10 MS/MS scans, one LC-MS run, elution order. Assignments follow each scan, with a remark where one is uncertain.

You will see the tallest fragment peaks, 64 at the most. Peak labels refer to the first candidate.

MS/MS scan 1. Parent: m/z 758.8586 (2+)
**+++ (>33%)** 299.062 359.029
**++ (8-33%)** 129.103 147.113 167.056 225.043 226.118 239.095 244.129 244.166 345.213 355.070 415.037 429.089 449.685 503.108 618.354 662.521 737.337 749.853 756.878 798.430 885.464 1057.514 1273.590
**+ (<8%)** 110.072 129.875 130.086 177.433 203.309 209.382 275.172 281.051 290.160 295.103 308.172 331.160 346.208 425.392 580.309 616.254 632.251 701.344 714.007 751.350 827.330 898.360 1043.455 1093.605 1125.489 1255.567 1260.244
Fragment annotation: 147.113 y1 +K; 244.166 y2 +P; 345.213 y3 +T; 798.430 y7; 885.464 y8 +S; 1057.514 y10 +GD; 1273.590 y12 +SE; 701.344 y13^2 +K; 244.129 b2 +DK; 331.160 b3 +S; 632.251 b6 +EGD; 1043.455 b10; 129.103 y1-H2O; 130.086 y1-NH3; 226.118 b2-H2O; 749.853 p-H2O^2
First choice: DKSEGDSPNIETPK (prob. 99%)
Molecular formula: C62H101N17O27
Monoisotopic mass: 1515.7053 Da
Explained intensity: 32%
Taxon: Drosophila melanogaster
Observed mass: 1515.703 Da

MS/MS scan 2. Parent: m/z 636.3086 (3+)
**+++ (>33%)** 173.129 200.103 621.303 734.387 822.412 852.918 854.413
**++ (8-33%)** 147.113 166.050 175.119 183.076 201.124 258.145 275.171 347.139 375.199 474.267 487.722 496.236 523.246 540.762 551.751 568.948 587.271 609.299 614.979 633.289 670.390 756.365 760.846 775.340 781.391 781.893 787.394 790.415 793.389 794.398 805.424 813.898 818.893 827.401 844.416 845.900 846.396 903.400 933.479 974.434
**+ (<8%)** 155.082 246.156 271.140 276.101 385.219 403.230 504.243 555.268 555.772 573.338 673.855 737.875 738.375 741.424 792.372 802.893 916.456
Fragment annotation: 147.113 y1 +K; 275.171 y2 +Q; 403.230 y3 +Q; 474.267 y4 +A; 621.303 y5 +M[+15.9949]; 734.387 y6 +L; 805.424 y7 +A; 933.479 y8 +Q; 540.762 y9^2 +M[+15.9949]; 818.893 y14^2; 854.413 y15^2 +A; 200.103 b2 +AQ; 271.140 b3 +A; 756.365 b7; 827.401 b8 +A; 974.434 b9 +M[+15.9949]; 487.722 b9^2; 551.751 b10^2 +Q; 587.271 b11^2 +A; 258.145 y2-NH3; 385.219 y3-H2O; 670.390 y6-CH4SO; 741.424 y7-CH4SO; 916.456 y8-NH3; 822.412 y15-CH4SO^2; 845.900 y15-NH3^2; 183.076 b2-NH3; 614.979 p-CH4SO^3; 276.101 M[+15.9949]Q internal; 347.139 AM[+15.9949]Q internal; 846.396 y15-NH3^2 isotope
First choice: AQAEREAAM[+15.9949]QALM[+15.9949]AQQK (prob. 99%)
Molecular formula: C76H131N25O28S2
Monoisotopic mass: 1905.9037 Da
Explained intensity: 57%
Taxon: Drosophila melanogaster
Observed mass: 1905.904 Da

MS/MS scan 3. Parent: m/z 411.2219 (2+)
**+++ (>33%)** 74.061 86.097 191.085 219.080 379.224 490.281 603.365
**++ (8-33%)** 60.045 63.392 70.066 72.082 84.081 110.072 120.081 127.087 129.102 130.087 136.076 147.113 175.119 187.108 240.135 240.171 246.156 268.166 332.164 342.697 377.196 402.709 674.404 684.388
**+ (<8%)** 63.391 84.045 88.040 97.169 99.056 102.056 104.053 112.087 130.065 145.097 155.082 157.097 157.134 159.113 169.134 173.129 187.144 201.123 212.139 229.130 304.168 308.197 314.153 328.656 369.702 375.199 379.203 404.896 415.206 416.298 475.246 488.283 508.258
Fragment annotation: 175.119 y1 +R; 246.156 y2 +A; 377.196 y3 +M; 490.281 y4 +L; 603.365 y5 +I; 674.404 y6 +A; 219.080 b2 +M[+15.9949]A; 332.164 b3 +I; 229.130 y2-NH3; 155.082 b2-CH4SO; 268.166 b3-CH4SO; 314.153 b3-H2O; 191.085 a2; 304.168 a3; 379.224 p-CH4SO^2; 402.709 p-NH3^2; 86.097 L/I immonium; 104.053 M immonium; 112.087 R-NH3 immonium
First choice: M[+15.9949]AILMAR (prob. 99%)
Molecular formula: C34H64N10O9S2
Monoisotopic mass: 820.4299 Da
Explained intensity: 50%
Taxon: Drosophila melanogaster
Observed mass: 820.429 Da

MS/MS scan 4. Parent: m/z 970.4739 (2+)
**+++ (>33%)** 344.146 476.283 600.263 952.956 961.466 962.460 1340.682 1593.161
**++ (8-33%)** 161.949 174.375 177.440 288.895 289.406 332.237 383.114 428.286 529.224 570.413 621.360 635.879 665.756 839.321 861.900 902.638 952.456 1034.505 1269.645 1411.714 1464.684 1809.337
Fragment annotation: 1269.645 y12; 1340.682 y13 +A; 1411.714 y14 +A; 529.224 b5; 600.263 b6 +A; 861.900 b17^2; 961.466 p-H2O^2
First choice: SPQSEAAHTDAQVSAELAK (prob. 60%)
Observed mass: 1938.933 Da

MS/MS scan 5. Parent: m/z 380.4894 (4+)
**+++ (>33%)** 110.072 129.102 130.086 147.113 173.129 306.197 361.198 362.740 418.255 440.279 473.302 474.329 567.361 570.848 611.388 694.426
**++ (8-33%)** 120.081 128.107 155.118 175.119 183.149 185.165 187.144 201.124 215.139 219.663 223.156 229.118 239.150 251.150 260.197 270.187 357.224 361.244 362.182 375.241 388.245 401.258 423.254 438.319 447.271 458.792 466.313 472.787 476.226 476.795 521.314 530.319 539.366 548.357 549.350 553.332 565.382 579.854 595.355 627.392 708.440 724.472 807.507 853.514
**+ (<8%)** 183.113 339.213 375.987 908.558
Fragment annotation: 147.113 y1 +K; 260.197 y2 +L; 361.244 y3 +T; 474.329 y4 +L; 611.388 y5 +H; 306.197 y5^2; 724.472 y6 +L; 362.740 y6^2; 853.514 y7 +E; 476.795 y8^2 +V; 388.245 y10^3 +PL; 440.279 y11^3 +R; 473.302 y12^3 +V; 201.124 b2 +TV; 357.224 b3 +R; 567.361 b5 +PL; 908.558 b8 +VEL; 579.854 b10^2 +HL; 129.102 y1-H2O; 130.086 y1-NH3; 418.255 y7-H2O^2; 183.113 b2-H2O; 339.213 b3-H2O; 549.350 b5-H2O; 570.848 b10-H2O^2; 173.129 a2; 539.366 a5; 375.987 p-H2O^4; 187.144 LT-CO internal; 215.139 LT internal; 223.156 LH-CO internal; 229.118 VE internal; 251.150 LH internal; 466.313 VRPL internal; 110.072 H immonium
First choice: TVRPLVELHLTLK (prob. 99%)
Molecular formula: C70H123N19O18
Monoisotopic mass: 1517.9293 Da
Explained intensity: 71%
Observed mass: 1517.928 Da

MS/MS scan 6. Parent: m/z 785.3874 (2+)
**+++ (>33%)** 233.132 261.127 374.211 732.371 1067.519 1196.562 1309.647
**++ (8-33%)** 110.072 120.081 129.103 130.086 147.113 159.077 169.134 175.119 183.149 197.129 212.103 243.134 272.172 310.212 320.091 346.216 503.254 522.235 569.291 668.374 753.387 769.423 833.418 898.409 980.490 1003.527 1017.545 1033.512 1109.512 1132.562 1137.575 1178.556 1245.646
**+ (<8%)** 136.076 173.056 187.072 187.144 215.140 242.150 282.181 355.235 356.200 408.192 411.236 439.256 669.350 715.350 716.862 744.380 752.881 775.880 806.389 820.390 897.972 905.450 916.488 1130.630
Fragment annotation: 147.113 y1 +K; 408.192 y3 +M[+15.9949]N; 522.235 y4 +N; 732.371 y6 +PL; 833.418 y7 +T; 980.490 y8 +F; 1067.519 y9 +S; 1196.562 y10 +E; 1309.647 y11 +L; 261.127 b2 +M[+15.9949]L; 374.211 b3 +L; 503.254 b4 +E; 129.103 y1-H2O; 130.086 y1-NH3; 668.374 y6-CH4SO; 715.350 y6-NH3; 769.423 y7-CH4SO; 916.488 y8-CH4SO; 1003.527 y9-CH4SO; 1132.562 y10-CH4SO; 1178.556 y10-H2O; 1245.646 y11-CH4SO; 197.129 b2-CH4SO; 310.212 b3-CH4SO; 356.200 b3-H2O; 439.256 b4-CH4SO; 820.390 b7-H2O; 233.132 a2; 346.216 a3; 753.387 p-CH4SO^2; 215.140 LE-CO internal; 243.134 LE internal; 120.081 F immonium
First choice: M[+15.9949]LLESFTPLNM[+15.9949]NK (prob. 99%)
Molecular formula: C68H112N16O22S2
Monoisotopic mass: 1568.7579 Da
Explained intensity: 75%
Taxon: Drosophila melanogaster
Observed mass: 1568.760 Da

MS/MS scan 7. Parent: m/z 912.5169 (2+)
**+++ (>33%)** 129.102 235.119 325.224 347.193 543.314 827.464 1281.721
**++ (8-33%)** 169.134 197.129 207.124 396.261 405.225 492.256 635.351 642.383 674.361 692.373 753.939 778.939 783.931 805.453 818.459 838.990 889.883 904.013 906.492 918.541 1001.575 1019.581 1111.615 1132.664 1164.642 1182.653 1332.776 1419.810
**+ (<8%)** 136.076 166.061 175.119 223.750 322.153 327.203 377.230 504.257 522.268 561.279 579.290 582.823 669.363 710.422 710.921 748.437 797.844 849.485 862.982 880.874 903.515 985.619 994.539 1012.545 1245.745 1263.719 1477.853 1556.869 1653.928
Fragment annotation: 347.193 y3 +KAE; 543.314 y5 +PV; 642.383 y6 +V; 906.492 y8 +TY; 1132.664 y10 +IL; 1245.745 y11 +I; 1332.776 y12 +S; 1419.810 y13 +S; 1556.869 y14 +H; 778.939 y14^2; 1653.928 y15 +P; 827.464 y15^2; 862.982 y16^2 +A; 405.225 b4; 492.256 b5 +S; 579.290 b6 +S; 692.373 b7 +I; 805.453 b8 +I; 918.541 b9 +L; 1019.581 b10 +T; 1182.653 b11 +Y; 1281.721 b12 +V; 1477.853 b14 +PV; 838.990 b16^2 +KA; 818.459 y15-H2O^2; 561.279 b6-H2O; 674.361 b7-H2O; 1001.575 b10-H2O; 1164.642 b11-H2O; 582.823 b11-H2O^2; 1263.719 b12-H2O; 377.230 a4; 903.515 p-H2O^2; 169.134 VP-CO internal; 197.129 VP internal; 207.124 PH-CO internal; 235.119 PH internal; 322.153 PHS internal; 325.224 PVK internal; 396.261 PVKA internal; 522.268 PHSSI internal; 635.351 PHSSII internal; 136.076 Y immonium; 904.013 p-H2O^2 isotope
First choice: VAPHSSIILTYVPVKAE (prob. 99%)
Molecular formula: C85H138N20O24
Monoisotopic mass: 1823.0193 Da
Explained intensity: 81%
Taxon: Drosophila melanogaster
Observed mass: 1823.019 Da

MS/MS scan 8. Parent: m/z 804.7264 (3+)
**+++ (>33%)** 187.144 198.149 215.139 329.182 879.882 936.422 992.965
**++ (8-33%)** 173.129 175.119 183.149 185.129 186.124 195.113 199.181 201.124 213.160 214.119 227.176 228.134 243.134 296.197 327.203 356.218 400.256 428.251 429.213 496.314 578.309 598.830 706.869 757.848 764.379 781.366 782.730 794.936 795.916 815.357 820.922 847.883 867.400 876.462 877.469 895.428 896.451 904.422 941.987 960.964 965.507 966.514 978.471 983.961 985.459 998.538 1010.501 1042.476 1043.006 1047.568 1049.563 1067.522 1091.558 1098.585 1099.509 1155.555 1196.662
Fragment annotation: 175.119 y1 +R; 578.309 y4 +QM[+15.9949]K; 895.428 y7 +TTD; 1042.476 y8 +M[+15.9949]; 1155.555 y9 +I; 757.848 y12^2 +TEE; 815.357 y13^2 +D; 879.882 y14^2 +E; 936.422 y15^2 +L; 992.965 y16^2 +I; 215.139 b2 +TL; 329.182 b3 +N; 428.251 b4 +V; 978.471 y8-CH4SO; 1091.558 y9-CH4SO; 847.883 y14-CH4SO^2; 904.422 y15-CH4SO^2; 960.964 y16-CH4SO^2; 983.961 y16-H2O^2; 187.144 a2; 400.256 a4; 186.124 NV-CO internal; 199.181 IL-CO internal; 213.160 VI internal; 214.119 NV internal; 227.176 IL internal; 228.134 LN internal; 243.134 LE internal; 327.203 LNV internal; 356.218 ILE internal
First choice: TLNVILEDTEEIM[+15.9949]TTDQM[+15.9949]KR (prob. 99%)
Molecular formula: C99H170N26O39S2
Monoisotopic mass: 2411.1560 Da
Explained intensity: 60%
Taxon: Drosophila melanogaster
Observed mass: 2411.157 Da

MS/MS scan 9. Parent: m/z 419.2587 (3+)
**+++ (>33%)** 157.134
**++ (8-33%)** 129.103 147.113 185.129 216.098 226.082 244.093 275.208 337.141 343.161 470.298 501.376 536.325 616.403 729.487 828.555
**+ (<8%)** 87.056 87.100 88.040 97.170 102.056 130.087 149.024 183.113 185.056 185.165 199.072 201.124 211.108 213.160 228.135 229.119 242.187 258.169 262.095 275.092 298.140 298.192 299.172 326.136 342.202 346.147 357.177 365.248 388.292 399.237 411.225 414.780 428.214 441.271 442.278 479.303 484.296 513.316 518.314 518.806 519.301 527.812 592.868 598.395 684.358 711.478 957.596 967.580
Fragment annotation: 147.113 y1 +K; 275.208 y2 +K; 388.292 y3 +L; 501.376 y4 +I; 616.403 y5 +D; 729.487 y6 +L; 365.248 y6^2; 828.555 y7 +V; 414.780 y7^2; 957.596 y8 +E; 479.303 y8^2; 536.325 y9^2 +N; 592.868 y10^2 +L; 185.129 b2 +AL; 299.172 b3 +N; 428.214 b4 +E; 129.103 y1-H2O; 130.087 y1-NH3; 598.395 y5-H2O; 711.478 y6-H2O; 470.298 y8-H2O^2; 527.812 y9-NH3^2; 157.134 a2; 185.165 VL-CO internal; 201.124 EV-CO internal; 211.108 EV-H2O internal; 213.160 VL internal; 216.098 NE-CO internal; 226.082 NE-H2O internal; 228.135 LN internal; 229.119 EV internal; 242.187 LK internal; 244.093 NE internal; 342.202 EVL internal; 343.161 NEV internal; 357.177 LNE internal; 441.271 VLDI internal; 87.056 N immonium; 88.040 D immonium; 102.056 E immonium
First choice: ALNEVLDILKK (prob. 99%)
Molecular formula: C57H102N14O17
Monoisotopic mass: 1254.7547 Da
Explained intensity: 84%
Taxon: Drosophila melanogaster
Observed mass: 1254.754 Da

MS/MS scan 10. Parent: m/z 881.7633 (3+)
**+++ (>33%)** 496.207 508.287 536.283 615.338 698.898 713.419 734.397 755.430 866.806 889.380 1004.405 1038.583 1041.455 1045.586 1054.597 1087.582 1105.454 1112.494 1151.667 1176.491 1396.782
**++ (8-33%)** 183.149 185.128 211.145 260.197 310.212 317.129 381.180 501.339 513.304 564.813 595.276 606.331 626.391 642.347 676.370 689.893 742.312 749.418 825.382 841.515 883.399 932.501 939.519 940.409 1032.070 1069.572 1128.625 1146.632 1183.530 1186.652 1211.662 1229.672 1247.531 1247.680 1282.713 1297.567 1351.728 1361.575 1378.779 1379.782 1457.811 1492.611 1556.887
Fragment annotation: 381.180 y3 +M[+15.9949]SK; 496.207 y4 +D; 595.276 y5 +V; 742.312 y6 +M[+15.9949]; 889.380 y7 +F; 1004.405 y8 +D; 1105.454 y9 +T; 1176.491 y10 +A; 1247.531 y11 +A; 1361.575 y12 +N; 1492.611 y13 +M; 513.304 b5; 626.391 b6 +L; 755.430 b7 +E; 939.519 b9 +PS; 1038.583 b10 +V; 1151.667 b11 +I; 1282.713 b12 +M; 734.397 b14^2 +NA; 825.382 y7-CH4SO; 940.409 y8-CH4SO; 1041.455 y9-CH4SO; 1112.494 y10-CH4SO; 1183.530 y11-CH4SO; 1297.567 y12-CH4SO; 317.129 MNA internal
First choice: IKVDGLEPSVIMNAATDFM[+15.9949]VDM[+15.9949]SK (prob. 99%)
Molecular formula: C113H187N27O39S3
Monoisotopic mass: 2642.2642 Da
Explained intensity: 46%
Taxon: Drosophila melanogaster
Observed mass: 2642.268 Da

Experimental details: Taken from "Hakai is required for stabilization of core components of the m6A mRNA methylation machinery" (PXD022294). organism=Drosophila melanogaster. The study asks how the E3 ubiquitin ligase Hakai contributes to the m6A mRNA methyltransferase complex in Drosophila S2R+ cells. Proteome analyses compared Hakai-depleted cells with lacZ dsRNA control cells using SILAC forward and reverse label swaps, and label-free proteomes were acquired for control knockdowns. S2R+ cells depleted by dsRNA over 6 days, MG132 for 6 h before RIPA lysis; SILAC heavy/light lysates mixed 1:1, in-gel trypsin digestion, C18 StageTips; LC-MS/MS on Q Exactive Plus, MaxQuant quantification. The sample: strain: S2R+; material: cells; genotype: control knockdown (lacZ dsRNA). Digestion: trypsin. Peptides were fragmented with HCD and the spectra were recorded on Q Exactive Plus.